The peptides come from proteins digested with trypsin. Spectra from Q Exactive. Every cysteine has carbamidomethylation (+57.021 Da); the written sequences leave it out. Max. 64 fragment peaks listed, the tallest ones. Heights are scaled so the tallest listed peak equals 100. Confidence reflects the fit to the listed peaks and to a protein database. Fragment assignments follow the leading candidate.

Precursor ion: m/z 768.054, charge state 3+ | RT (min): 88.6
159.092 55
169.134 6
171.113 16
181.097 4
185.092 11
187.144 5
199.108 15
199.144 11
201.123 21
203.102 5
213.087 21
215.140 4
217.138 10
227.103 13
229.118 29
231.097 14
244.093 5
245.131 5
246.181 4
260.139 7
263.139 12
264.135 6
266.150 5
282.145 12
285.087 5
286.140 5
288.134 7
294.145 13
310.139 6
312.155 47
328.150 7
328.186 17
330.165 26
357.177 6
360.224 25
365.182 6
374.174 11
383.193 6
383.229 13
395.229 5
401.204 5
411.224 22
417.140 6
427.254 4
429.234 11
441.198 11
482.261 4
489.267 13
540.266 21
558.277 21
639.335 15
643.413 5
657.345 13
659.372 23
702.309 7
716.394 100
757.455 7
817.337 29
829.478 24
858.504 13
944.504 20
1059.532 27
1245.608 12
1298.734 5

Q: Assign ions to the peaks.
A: 159.092 [W immonium]; 171.113 [int. IG]; 181.097 [int. PT-H2O]; 199.108 [int. PT]; 199.144 [int. VV]; 201.123 [int. TV]; 203.102 [a2]; 213.087 [b2-H2O]; 229.118 [int. VE]; 231.097 [b2]; 244.093 [int. EN]; 246.181 [y2]; 260.139 [int. TW-CO]; 286.140 [int. DIG]; 288.134 [int. TW]; 312.155 [b3-H2O]; 328.186 [int. VVE]; 330.165 [b3]; 357.177 [int. LEN]; 360.224 [y3]; 401.204 [int. PTTT]; 411.224 [b4-H2O]; 417.140 [int. WDD]; 427.254 [int. VVEV]; 429.234 [b4]; 489.267 [y4]; 540.266 [b5-H2O]; 558.277 [b5]; 639.335 [b6-H2O]; 657.345 [b6]; 659.372 [y6]; 702.309 [int. PTTTWD]; 716.394 [y7]; 829.478 [y8]; 944.504 [y9]; 1059.532 [y10]; 1245.608 [y11]

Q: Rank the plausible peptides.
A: ETVVEVPTTTWDDIGGLENVK, probability 99%

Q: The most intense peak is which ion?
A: That peak, m/z 716.394, is y7: the last 7 residues (GGLENVK), charge 1+.

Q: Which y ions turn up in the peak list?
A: y2, y3, y4, y6, y7, y8, y9, y10 and y11.

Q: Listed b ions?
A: b2, b3, b4, b5 and b6.